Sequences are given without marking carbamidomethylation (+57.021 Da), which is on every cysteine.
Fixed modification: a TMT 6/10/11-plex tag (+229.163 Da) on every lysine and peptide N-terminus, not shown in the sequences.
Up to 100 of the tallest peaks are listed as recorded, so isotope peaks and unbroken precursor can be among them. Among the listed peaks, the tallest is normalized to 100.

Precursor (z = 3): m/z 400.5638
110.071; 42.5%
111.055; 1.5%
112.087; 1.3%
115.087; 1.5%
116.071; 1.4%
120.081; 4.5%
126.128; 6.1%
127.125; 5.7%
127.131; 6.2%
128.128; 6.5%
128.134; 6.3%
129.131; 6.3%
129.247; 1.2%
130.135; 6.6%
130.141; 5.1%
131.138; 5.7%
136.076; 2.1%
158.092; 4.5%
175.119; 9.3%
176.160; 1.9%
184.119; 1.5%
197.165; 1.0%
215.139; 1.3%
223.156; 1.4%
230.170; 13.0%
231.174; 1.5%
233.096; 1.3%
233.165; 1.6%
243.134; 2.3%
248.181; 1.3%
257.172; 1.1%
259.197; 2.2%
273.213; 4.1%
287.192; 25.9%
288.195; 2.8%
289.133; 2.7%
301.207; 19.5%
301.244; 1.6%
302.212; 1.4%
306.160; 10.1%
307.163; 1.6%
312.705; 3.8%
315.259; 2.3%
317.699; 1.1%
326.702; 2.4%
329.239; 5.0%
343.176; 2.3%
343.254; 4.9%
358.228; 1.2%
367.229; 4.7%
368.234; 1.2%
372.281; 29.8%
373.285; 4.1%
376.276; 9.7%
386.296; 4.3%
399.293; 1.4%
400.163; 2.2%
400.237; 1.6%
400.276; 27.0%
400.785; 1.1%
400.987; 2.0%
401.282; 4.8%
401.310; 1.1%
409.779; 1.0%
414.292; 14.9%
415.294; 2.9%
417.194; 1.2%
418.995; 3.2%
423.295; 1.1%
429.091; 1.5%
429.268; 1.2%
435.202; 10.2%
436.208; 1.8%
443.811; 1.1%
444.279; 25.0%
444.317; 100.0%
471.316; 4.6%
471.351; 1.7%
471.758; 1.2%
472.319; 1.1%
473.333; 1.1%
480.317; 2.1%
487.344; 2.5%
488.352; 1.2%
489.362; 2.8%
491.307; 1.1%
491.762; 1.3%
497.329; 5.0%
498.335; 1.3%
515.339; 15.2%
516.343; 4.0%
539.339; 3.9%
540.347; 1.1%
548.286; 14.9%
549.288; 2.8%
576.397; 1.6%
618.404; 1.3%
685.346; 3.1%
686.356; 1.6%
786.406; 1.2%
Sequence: ALTHLEMR
Match probability: 0.99
Next best: nothing close
Modifications: only the fixed ones
Calculated monoisotopic mass: 1198.6695 Da
Share of listed intensity explained: 44%
Bonds covered: 7 of 7
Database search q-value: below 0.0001
From protein: Metastasis-associated gene family, member 2 (Mta2, B2GV01)
Location: 619-626
Neutral mass: 1198.670 Da
Order not shown by the fragments: none
Fragment assignments:
  110.071 imm(H)
  112.087 imm(R-NH3)
  126.128 reporter
  127.125 reporter
  127.131 reporter
  128.128 reporter
  128.134 reporter
  129.131 reporter
  130.135 reporter
  130.141 reporter
  131.138 reporter
  158.092 y1-NH3
  175.119 y1
  230.170 whole tag
  231.174 whole tag iso1
  273.213 a1
  289.133 y2-NH3
  301.207 b1
  302.212 b1 iso1
  306.160 y2
  307.163 y2 iso1
  317.699 b4-H2O^2
  326.702 b4^2
  343.176 y5^2
  386.296 a2
  414.292 b2
  415.294 b2 iso1
  417.194 y3-H2O
  435.202 y3
  436.208 y3 iso1
  487.344 a3
  488.352 a3 iso1
  497.329 b3-H2O
  498.335 b3-H2O iso1
  515.339 b3
  516.343 b3 iso1
  548.286 y4
  549.288 y4 iso1
  685.346 y5

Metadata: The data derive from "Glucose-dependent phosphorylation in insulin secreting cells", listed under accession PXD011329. The biological source of the sample is Rattus norvegicus. Experimental condition: strain: INS-1E; material: cell lysate; medium: Krebs-Ringer bicarbonate HEPES buffer; multiplexed conditions: high glucose 16.7 mM and low glucose 2.5 mM at 5, 30 and 60 min. Peptides were generated by digestion with trypsin. Recorded on LTQ Orbitrap Elite.